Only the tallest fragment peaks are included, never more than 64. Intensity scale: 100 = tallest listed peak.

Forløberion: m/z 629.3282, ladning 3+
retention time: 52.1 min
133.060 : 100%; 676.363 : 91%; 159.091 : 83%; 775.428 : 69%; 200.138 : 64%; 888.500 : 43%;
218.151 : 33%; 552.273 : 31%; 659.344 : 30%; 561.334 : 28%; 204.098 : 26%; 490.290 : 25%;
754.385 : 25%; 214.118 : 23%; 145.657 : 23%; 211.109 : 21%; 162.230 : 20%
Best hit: QVNNLWNELVDATNKK
Match probability: 90%
Runners-up: -
PTMs: none | Theoretical neutral mass: 1884.9694 Da | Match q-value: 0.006 | Species: Caenorhabditis elegans | Precursor neutral mass: 1884.963 Da
What each peak is:
133.060 : 100% [unknown]; 676.363 : 91% [y6]; 159.091 : 83% [imm W]; 775.428 : 69% [y7]; 200.138 : 64% [a2]; 888.500 : 43% [y8];
218.151 : 33% [unknown]; 552.273 : 31% [b5-NH3]; 659.344 : 30% [y11(2+)]; 561.334 : 28% [y5]; 204.098 : 26% [unknown]; 490.290 : 25% [y4];
754.385 : 25% [unknown]; 214.118 : 23% [internal VN]; 145.657 : 23% [unknown]; 211.109 : 21% [b2-NH3]; 162.230 : 20% [unknown]

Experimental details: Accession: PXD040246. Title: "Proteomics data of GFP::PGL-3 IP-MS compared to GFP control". Source species: Caenorhabditis elegans. The sample: material: embryos; treatment: heat stress (26 °C); extract: GFP-Trap immunoprecipitation. Proteins were proteolysed with trypsin. Spectra were recorded on Orbitrap Exploris 480 using HCD fragmentation.